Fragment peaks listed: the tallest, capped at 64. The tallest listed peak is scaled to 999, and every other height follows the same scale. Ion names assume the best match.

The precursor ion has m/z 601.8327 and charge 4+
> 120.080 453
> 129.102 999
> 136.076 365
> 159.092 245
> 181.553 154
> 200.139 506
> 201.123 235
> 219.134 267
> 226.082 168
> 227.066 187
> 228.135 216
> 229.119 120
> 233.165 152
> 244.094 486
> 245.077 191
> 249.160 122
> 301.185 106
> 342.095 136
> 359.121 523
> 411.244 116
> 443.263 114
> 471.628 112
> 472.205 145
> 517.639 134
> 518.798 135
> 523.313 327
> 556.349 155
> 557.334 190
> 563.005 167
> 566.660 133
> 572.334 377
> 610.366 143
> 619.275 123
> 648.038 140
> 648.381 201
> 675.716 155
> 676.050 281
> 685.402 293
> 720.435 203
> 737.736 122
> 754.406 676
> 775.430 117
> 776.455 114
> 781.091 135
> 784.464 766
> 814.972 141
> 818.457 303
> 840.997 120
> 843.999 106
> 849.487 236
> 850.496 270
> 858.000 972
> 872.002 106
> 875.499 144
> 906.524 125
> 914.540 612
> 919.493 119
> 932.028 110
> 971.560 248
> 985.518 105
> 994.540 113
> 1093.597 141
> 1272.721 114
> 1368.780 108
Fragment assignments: 219.134 (y2 +LS); 200.139 (b2 +AK); 301.185 (b3 +T); 443.263 (b5 +AA); 556.349 (b6 +L); 720.435 (b14 2+); 784.464 (b15 2+ +Q); 523.313 (b15 3+); 858.000 (b16 2+ +F); 572.334 (b16 3+); 914.540 (b17 2+ +L); 971.560 (b18 2+ +N); 648.038 (b18 3+); 1093.597 (b20 2+ +ED); 201.123 (y2-H2O); 849.487 (b16-NH3 2+); 359.121 (NED internal); 472.205 (LNED internal); 120.080 (imm F)
Best hit: AKTAALEKSKLNLAQFLNEDLS 0.90
Modifications: none; Molecular formula: C106H178N28O35; Precursor mass error: +0.3 ppm; Share of listed intensity explained: 42%; Order taken from the database: A1-K2, E7-A14, E19-D20, L21-S22

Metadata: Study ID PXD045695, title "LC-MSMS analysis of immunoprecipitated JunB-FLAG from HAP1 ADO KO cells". This one is from Homo sapiens. Sample conditions: strain: HAP1; material: cells; genotype: ADO knockout, transfected with JUNB-FLAG plasmid; health: chronic myelogenous leukemia derived cell line; treatment: non-targeting control siRNA; dose: 25 nM siRNA; medium: IMDM; extract: JUNB-FLAG immunoprecipitation (Flag-Trap), Arg-C digest. Fragmentation was carried out by HCD, with Orbitrap Eclipse as the instrument.